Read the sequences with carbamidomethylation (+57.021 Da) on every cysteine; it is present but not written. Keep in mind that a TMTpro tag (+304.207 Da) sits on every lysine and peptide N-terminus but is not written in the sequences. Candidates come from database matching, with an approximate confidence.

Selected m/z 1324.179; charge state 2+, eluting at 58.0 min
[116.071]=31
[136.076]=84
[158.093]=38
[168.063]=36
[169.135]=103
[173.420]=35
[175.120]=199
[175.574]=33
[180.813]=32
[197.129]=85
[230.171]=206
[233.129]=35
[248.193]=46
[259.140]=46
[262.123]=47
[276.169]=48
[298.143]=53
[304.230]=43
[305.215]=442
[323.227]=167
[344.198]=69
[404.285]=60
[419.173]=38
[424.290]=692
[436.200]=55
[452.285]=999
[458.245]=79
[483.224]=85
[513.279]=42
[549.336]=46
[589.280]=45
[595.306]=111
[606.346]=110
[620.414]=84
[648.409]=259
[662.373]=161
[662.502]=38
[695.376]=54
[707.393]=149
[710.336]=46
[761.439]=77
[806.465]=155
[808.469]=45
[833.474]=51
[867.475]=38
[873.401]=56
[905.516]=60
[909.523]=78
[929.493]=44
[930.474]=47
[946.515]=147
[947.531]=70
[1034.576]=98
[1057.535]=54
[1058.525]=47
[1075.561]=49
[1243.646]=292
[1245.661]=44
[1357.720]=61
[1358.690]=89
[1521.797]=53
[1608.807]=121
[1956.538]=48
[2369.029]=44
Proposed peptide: FPVFNMSYNPAENAVLLCTR
Confidence: 99%
PTMs: only the fixed ones; Chemical formula: C113[13C]7H184N28[15N]2O33S2; Calculated mass: 2646.3259 Da; Share of listed intensity explained: 64%; Backbone bonds with an ion: 12 of 19; Protein: Coatomer subunit alpha (Copa, Q8CIE6); Location: 363-382; Species: Mus musculus; Neutral mass: 2646.343 Da
Matched peaks: immonium Y 136.076 | y1-NH3 158.093 | internal PV-CO 169.135 | y1 175.120 | internal PV 197.129 | y2-NH3 259.140 | y2 276.169 | internal PAE 298.143 | intact tag 305.215 | internal PVF 344.198 | y3-NH3 419.173 | a1 424.290 | y3 436.200 | b1 452.285 | internal PVFN 458.245 | internal PAENA 483.224 | b2 549.336 | internal PVFNM 589.280 | a3 620.414 | b3 648.409 | y5 662.373 | y6 761.439 | b5 909.523 | y8-NH3 929.493 | y8 946.515 | y9-NH3 1058.525 | y9 1075.561 | y11 1243.646

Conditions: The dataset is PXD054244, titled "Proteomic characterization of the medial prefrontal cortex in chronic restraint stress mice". Taxonomy: Mus musculus. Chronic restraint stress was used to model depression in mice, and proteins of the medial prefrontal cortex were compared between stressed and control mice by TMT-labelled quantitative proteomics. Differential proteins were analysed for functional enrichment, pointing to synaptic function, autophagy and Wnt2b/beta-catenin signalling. Digested with trypsin. These spectra were measured on Orbitrap Fusion Lumos.